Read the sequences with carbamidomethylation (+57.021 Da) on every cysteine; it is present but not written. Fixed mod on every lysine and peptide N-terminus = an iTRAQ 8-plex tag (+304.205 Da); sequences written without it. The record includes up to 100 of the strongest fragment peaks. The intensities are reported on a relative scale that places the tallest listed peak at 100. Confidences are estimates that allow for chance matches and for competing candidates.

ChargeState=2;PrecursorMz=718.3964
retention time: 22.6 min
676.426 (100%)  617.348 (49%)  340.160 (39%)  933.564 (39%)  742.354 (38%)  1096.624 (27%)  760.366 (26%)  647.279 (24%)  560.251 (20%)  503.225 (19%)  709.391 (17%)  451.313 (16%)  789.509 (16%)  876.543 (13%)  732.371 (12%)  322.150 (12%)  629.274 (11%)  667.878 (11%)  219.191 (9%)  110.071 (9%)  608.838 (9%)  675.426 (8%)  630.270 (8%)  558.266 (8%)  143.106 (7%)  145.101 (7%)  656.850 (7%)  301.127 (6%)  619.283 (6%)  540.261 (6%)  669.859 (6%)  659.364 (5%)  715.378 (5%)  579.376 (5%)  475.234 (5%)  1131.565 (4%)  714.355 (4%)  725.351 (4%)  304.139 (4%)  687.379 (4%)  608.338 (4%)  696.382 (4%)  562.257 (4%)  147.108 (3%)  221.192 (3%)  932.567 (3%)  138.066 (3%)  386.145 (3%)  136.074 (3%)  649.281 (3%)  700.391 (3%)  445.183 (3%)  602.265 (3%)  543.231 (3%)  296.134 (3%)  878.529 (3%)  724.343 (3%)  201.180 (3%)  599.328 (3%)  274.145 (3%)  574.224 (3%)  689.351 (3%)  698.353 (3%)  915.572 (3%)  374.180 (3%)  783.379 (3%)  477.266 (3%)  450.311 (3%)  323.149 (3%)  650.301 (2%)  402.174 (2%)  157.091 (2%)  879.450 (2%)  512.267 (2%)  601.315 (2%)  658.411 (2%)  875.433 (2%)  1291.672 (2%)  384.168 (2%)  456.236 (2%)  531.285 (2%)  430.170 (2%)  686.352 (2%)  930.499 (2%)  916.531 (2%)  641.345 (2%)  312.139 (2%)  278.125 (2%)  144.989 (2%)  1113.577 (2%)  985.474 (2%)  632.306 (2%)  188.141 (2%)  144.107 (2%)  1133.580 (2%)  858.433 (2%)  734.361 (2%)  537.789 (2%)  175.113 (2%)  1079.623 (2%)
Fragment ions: none made
Possible identities: no reliable match

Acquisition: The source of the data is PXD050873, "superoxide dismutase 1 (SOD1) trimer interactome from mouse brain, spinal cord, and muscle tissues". Taxonomy: Mus musculus. Digestion enzyme: trypsin. The mass spectrometer was 5800 TOF/TOF.